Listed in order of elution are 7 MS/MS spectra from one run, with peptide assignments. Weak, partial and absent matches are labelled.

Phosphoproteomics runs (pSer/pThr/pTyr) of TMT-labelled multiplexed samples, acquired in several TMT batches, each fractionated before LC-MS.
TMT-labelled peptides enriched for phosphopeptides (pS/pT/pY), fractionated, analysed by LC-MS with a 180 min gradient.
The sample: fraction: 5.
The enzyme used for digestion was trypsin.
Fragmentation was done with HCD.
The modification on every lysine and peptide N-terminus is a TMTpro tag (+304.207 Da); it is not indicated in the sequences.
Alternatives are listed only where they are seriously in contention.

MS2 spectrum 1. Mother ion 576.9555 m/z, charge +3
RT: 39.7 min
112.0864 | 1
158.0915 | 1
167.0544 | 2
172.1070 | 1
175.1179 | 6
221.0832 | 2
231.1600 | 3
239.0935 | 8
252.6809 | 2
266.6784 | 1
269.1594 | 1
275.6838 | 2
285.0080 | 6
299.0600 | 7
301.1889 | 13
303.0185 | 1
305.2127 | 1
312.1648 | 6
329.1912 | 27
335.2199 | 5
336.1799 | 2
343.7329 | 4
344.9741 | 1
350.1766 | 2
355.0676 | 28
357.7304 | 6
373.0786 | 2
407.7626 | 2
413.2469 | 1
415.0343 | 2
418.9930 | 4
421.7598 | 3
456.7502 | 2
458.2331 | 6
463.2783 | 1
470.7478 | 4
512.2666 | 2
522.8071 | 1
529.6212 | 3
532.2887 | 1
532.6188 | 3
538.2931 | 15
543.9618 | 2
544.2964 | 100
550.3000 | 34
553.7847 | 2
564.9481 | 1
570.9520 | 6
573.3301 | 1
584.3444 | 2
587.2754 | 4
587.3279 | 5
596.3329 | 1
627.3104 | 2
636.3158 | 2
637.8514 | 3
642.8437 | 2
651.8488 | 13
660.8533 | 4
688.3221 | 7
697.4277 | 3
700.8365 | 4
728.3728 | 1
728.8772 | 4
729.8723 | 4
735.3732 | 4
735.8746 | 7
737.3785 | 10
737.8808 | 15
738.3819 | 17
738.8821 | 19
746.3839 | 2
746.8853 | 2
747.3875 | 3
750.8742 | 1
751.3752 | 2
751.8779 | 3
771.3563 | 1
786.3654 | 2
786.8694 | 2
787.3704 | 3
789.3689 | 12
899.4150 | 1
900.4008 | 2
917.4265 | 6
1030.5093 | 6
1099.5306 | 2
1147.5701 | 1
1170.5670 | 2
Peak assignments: {"precursor-H3PO4+++": 544.2964, "y3": 329.1912, "b9-H3PO4++": 651.8488, "b3-H3PO4++": 301.1889, "y7": 789.3689, "y6": 688.3221, "y3-NH3": 312.1648, "y4": 458.2331, "precursor-H2O+++": 570.9520, "y1": 175.1179, "b4-H3PO4++": 357.7304, "y8": 917.4265, "y9": 1030.5093, "b8-H3PO4++": 587.3279, "b5++": 470.7478, "b9++": 700.8365, "y5": 587.2754, "b5-H3PO4++": 421.7598, "b1++": 231.1600, "b3++": 350.1766, "b6-H2O++": 512.2666, "y11-H3PO4": 1170.5670, "y8-NH3": 900.4008, "y10-H3PO4": 1099.5306, "b8-H2O++": 627.3104, "b8++": 636.3158, "intact tag": 305.2127, "imm R-NH3": 112.0864, "b7-H3PO4++": 522.8071, "y7-H2O": 771.3563, "y8-H2O": 899.4150, "y1-NH3": 158.0915, "b2++": 266.6784}
Possible identities:
#1 RAS[Phospho]LQTTEEPGR [very high]
Molecular formula: C62[13C]7H119N20[15N]2O27P
Precursor error: -4.7 ppm
Explained intensity: 49%
Backbone bonds with an ion: 10 of 11

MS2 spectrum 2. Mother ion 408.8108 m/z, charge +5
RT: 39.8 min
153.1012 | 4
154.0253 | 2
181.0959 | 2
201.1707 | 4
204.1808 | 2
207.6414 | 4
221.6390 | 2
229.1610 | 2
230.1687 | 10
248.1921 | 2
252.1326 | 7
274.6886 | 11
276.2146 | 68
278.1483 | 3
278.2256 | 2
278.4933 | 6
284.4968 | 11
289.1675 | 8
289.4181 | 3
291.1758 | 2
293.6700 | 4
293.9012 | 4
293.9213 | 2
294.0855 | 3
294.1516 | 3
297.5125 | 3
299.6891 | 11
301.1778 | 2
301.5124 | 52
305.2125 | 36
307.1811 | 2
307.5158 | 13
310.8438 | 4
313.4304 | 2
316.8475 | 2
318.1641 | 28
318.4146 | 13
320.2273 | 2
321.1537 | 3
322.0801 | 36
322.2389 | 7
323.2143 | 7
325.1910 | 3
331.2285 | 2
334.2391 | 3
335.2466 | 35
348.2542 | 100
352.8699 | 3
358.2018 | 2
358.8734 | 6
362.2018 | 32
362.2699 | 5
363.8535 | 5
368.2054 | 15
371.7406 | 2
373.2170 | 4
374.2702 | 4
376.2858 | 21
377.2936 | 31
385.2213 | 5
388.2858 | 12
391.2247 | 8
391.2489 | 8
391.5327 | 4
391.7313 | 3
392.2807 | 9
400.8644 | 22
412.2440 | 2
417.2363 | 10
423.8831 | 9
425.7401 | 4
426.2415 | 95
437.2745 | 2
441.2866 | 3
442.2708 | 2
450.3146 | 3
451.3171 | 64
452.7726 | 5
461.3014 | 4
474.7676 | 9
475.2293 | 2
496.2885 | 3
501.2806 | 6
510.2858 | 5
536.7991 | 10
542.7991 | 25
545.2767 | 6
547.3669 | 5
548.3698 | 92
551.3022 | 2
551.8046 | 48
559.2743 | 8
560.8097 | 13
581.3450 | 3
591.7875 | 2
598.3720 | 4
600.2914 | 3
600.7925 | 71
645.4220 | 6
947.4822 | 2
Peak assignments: {"b5-H3PO4++": 426.2415, "y2": 548.3698, "b8-H3PO4++": 600.7925, "y1": 451.3171, "intact tag": 305.2125, "y2++": 274.6886, "b2++": 299.6891, "b6-H3PO4++": 474.7676, "b7++": 559.2743, "y3++": 323.2143, "y3": 645.4220, "b7-H3PO4++": 510.2858, "b2": 598.3720, "b4++": 391.7313, "b2-NH3": 581.3450, "b1++": 221.6390, "y4++": 371.7406, "b2-NH3++": 291.1758, "b5++": 475.2293, "b1": 442.2708}
Possible identities:
#1 HRPSS[Phospho]PAT[Phospho]PPPK [high]
Molecular formula: C72[13C]14H142N20[15N]4O28P2
Precursor error: -3.7 ppm
Explained intensity: 34%
Backbone bonds with an ion: 9 of 11

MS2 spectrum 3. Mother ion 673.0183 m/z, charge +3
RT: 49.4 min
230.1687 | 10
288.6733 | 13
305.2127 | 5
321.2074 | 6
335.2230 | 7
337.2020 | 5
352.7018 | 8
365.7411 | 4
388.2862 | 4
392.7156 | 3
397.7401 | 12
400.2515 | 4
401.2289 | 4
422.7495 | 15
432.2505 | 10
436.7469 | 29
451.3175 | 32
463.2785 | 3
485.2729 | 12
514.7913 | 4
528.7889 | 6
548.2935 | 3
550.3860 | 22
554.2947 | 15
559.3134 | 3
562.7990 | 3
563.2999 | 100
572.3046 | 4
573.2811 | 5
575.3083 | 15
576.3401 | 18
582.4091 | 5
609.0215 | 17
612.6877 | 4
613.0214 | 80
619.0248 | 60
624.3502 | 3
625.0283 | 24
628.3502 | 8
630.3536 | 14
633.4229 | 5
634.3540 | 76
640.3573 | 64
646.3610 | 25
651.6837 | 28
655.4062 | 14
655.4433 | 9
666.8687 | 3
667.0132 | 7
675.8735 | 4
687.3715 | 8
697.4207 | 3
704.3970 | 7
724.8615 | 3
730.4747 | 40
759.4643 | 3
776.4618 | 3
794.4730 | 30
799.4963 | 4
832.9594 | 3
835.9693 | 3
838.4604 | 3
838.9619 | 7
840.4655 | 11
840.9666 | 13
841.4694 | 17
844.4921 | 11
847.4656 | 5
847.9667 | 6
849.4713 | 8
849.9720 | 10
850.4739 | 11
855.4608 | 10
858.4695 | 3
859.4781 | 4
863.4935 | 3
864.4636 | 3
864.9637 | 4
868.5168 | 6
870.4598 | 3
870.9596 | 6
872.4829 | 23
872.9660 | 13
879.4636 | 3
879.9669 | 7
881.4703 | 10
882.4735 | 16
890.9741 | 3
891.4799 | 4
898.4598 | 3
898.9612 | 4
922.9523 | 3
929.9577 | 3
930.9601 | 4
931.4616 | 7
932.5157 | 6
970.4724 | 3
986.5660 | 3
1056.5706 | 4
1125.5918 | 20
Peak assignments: {"b8-H3PO4++": 563.2999, "precursor-H3PO4+++": 640.3573, "y4-CH4SO": 730.4747, "y1": 451.3175, "y4": 794.4730, "b5++": 436.7469, "precursor-CH4SO+++": 651.6837, "b5": 872.4829, "y2": 550.3860, "b8-H3PO4": 1125.5918, "b2": 576.3401, "b2++": 288.6733, "b6++": 485.2729, "y4++": 397.7401, "a5": 844.4921, "b5-NH3": 855.4608, "y5-H3PO4++": 432.2505, "b3++": 352.7018, "b3-NH3": 687.3715, "b3": 704.3970, "precursor-H2O+++": 667.0132, "b7++": 528.7889, "y3-CH4SO": 633.4229, "y7++": 573.2811, "intact tag": 305.2127, "y4-CH4SO++": 365.7411, "b7": 1056.5706, "b4++": 401.2289, "b4-NH3++": 392.7156, "y4-H2O": 776.4618, "y3": 697.4207, "y5-H3PO4": 863.4935, "b2-NH3": 559.3134}
Possible identities:
#1 RDQPAPSS[Phospho]PM[Oxidation]VK [very high]
Molecular formula: C71[13C]14H144N19[15N]4O28PS
Precursor error: -1.5 ppm
Explained intensity: 45%
Backbone bonds with an ion: 10 of 11

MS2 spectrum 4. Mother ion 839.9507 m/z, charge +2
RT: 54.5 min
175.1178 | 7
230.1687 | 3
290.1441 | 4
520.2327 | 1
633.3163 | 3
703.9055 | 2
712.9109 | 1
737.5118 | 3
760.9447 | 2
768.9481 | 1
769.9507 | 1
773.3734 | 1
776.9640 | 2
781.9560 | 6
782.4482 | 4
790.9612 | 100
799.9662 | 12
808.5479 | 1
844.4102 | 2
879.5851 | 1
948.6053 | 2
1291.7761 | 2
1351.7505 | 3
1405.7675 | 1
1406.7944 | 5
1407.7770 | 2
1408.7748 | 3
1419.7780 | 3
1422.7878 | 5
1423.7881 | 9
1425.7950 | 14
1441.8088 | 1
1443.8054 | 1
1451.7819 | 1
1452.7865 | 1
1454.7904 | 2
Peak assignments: none made
Possible identities: no reliable match

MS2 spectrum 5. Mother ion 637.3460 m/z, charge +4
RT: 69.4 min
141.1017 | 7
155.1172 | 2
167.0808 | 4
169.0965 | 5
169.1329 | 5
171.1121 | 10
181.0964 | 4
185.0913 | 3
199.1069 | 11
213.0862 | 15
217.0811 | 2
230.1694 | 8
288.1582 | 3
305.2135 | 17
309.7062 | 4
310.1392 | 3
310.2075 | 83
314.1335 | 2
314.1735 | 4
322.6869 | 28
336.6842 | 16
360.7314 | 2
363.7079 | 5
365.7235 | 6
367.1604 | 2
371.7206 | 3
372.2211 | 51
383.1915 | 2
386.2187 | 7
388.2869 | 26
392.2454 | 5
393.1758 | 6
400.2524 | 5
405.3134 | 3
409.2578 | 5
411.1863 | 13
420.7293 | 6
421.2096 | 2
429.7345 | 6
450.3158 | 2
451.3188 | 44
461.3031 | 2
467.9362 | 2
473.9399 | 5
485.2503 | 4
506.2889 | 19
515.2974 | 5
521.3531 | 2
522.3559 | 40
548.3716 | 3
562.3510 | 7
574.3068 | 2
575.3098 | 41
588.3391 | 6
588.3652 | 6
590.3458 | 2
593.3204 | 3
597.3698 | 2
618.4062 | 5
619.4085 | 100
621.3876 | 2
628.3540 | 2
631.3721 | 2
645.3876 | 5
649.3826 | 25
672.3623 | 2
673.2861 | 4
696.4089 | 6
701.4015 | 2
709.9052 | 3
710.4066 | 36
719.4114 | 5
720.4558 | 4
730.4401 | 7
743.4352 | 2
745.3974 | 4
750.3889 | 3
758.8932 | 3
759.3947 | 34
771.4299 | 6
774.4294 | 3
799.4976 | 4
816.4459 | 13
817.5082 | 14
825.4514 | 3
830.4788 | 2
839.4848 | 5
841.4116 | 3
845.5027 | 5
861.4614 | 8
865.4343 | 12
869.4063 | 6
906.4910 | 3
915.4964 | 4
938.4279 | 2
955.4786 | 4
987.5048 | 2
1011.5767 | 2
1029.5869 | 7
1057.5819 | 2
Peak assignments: {"y3": 619.4085, "y3++": 310.2075, "y1": 451.3188, "b3-H3PO4": 575.3098, "y2": 522.3559, "b8-H3PO4++": 710.4066, "b8++": 759.3947, "internal SEK": 649.3826, "b2": 506.2889, "intact tag": 305.2135, "internal PD": 213.0862, "y5": 817.5082, "b10-H3PO4++": 816.4459, "internal PDPT": 411.1863, "b10++": 865.4343, "internal PT": 199.1069, "internal PT-CO": 171.1121, "internal EK": 562.3510, "internal PA-CO": 141.1017, "y7": 1029.5869, "b5": 869.4063, "b5-H3PO4": 771.4299, "internal KPD": 645.3876, "y5-H2O++": 400.2524, "internal PA": 169.0965, "y10++": 839.4848, "y5++": 409.2578, "y7++": 515.2974, "internal PVSEK": 845.5027, "b1": 392.2454, "b12-H2O++": 955.4786, "y5-H2O": 799.4976, "b3": 673.2861, "internal PT-H2O": 181.0964, "y4": 720.4558, "b8-H2O++": 750.3889, "internal PD-CO": 185.0913, "internal PDP": 310.1392, "internal EKPD": 774.4294, "a5": 841.4116, "internal DPT": 314.1335, "b4-H3PO4": 672.3623, "b6-H2O": 938.4279, "internal SEK-H2O": 631.3721, "y4++": 360.7314, "internal SE": 217.0811, "y7-H2O": 1011.5767, "y10-H2O++": 830.4788, "b7-H3PO4": 987.5048}
Possible identities:
#1 SNS[Phospho]PVSEKPDPTPAK [very high]
Molecular formula: C90[13C]21H184N21[15N]6O37P
Precursor error: -2.4 ppm
Explained intensity: 69%
Backbone bonds with an ion: 10 of 14

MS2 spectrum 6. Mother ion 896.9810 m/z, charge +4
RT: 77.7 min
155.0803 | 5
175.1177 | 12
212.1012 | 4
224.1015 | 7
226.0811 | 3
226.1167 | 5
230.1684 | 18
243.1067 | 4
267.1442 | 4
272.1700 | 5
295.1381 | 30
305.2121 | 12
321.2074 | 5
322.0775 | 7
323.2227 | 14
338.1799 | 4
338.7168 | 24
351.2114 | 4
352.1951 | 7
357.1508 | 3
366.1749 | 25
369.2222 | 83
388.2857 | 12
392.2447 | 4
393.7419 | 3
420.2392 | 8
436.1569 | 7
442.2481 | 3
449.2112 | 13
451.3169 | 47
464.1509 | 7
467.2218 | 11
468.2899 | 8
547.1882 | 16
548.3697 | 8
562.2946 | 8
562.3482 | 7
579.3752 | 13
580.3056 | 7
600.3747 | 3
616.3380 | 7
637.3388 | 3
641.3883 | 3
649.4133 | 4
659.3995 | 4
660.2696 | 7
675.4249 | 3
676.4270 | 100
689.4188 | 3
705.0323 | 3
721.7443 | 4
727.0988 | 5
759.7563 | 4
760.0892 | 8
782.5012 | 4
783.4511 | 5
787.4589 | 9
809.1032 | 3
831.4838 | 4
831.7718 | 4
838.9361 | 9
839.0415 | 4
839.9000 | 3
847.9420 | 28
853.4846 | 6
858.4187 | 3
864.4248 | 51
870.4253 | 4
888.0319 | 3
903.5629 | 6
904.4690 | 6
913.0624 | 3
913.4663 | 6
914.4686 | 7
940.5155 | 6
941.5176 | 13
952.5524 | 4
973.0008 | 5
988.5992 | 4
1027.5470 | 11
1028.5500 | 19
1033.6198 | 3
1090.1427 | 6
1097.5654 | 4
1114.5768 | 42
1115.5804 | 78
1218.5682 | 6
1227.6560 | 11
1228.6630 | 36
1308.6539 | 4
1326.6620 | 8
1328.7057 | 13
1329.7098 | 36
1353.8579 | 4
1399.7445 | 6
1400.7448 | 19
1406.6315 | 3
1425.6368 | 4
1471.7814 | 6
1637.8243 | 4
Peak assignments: {"y3": 676.4270, "y1": 451.3169, "y3++": 338.7168, "y2": 579.3752, "intact tag": 305.2121, "y4-NH3": 787.4589, "b1": 420.2392, "b12+++ 13C": 760.0892, "y2-NH3": 562.3482, "b8-H3PO4++": 903.5629, "b12-H3PO4++": 1090.1427, "y8": 1308.6539, "b6-H3PO4++": 782.5012, "b8++": 952.5524, "b7-H3PO4++": 839.0415, "b11+++": 721.7443, "b12+++": 759.7563, "a1": 392.2447, "b4-H3PO4": 1353.8579, "y3-NH3": 659.3995, "b6++": 831.4838, "b7++": 888.0319, "internal NNQ": 357.1508}
Possible identities:
#1 DKKS[Phospho]PLIESTANM[Oxidation]ENNQPQK [high]
Molecular formula: C126[13C]28H259N32[15N]8O51PS
Precursor error: -3.2 ppm
Explained intensity: 25%
Backbone bonds with an ion: 9 of 19

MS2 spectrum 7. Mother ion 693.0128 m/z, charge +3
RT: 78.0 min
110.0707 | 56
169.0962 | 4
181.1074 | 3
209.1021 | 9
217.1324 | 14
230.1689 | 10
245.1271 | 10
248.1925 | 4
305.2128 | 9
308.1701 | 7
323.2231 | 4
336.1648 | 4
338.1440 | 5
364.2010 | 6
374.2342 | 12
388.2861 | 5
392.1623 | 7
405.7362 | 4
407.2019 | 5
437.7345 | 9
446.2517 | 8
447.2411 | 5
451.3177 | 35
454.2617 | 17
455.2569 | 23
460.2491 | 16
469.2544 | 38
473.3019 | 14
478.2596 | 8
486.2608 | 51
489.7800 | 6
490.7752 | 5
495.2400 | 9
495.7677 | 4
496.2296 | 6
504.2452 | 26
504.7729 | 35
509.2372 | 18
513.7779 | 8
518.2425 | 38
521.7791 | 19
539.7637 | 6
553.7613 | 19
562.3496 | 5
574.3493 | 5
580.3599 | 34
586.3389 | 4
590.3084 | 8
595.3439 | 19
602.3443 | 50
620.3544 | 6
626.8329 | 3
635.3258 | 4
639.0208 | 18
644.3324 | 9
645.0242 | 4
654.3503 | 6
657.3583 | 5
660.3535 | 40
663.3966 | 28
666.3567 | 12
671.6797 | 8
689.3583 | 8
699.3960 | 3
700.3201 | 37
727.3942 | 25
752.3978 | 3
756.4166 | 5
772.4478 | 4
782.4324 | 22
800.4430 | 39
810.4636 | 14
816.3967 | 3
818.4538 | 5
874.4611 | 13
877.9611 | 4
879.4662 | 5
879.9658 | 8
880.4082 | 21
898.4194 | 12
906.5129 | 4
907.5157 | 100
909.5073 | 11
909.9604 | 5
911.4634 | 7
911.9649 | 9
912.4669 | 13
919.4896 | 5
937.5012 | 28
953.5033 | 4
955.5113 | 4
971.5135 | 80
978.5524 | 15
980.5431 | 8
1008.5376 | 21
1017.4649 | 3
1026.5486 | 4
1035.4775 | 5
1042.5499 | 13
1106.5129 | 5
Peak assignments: {"y5-CH4SO": 907.5157, "y5": 971.5135, "imm H": 110.0707, "y5++": 486.2608, "b3-H3PO4": 602.3443, "precursor-H3PO4+++": 660.3535, "b5-H3PO4": 800.4430, "b6-H3PO4++": 469.2544, "b6++": 518.2425, "b3": 700.3201, "y1": 451.3177, "b7-H3PO4++": 504.7729, "y2": 580.3599, "y3-CH4SO": 663.3966, "b6-H3PO4": 937.5012, "y3": 727.3942, "b5-H2O": 880.4082, "b7-H3PO4": 1008.5376, "y6++": 521.7791, "b7++": 553.7613, "b6-H2O++": 509.2372, "y5-CH4SO++": 454.2617, "y6-CH4SO": 978.5524, "b2-H3PO4": 473.3019, "internal PF-CO": 217.1324, "y4-CH4SO": 810.4636, "y4": 874.4611, "y6": 1042.5499, "b5": 898.4194, "internal PF": 245.1271, "internal HA": 209.1021, "intact tag": 305.2128, "y4++": 437.7345, "y7++": 590.3084, "y9++": 689.3583, "precursor-CH4SO+++": 671.6797, "internal PFM[Oxidation]": 392.1623, "y6-CH4SO++": 489.7800, "y3++": 364.2010, "internal PTHA": 407.2019, "y9-CH4SO++": 657.3583, "b7": 1106.5129, "y2-H2O": 562.3496, "b6": 1035.4775, "internal PTH": 336.1648, "y4-CH4SO++": 405.7362, "internal AP": 169.0962, "y5-H2O": 953.5033, "b9-H3PO4++": 626.8329, "internal HA-CO": 181.1074, "b4-H3PO4": 699.3960, "b6-H2O": 1017.4649}
Possible identities:
#1 S[Phospho]VEPTHAPFM[Oxidation]EK [very high]
Molecular formula: C77[13C]14H144N17[15N]4O29PS
Precursor error: -4.0 ppm
Explained intensity: 73%
Backbone bonds with an ion: 8 of 11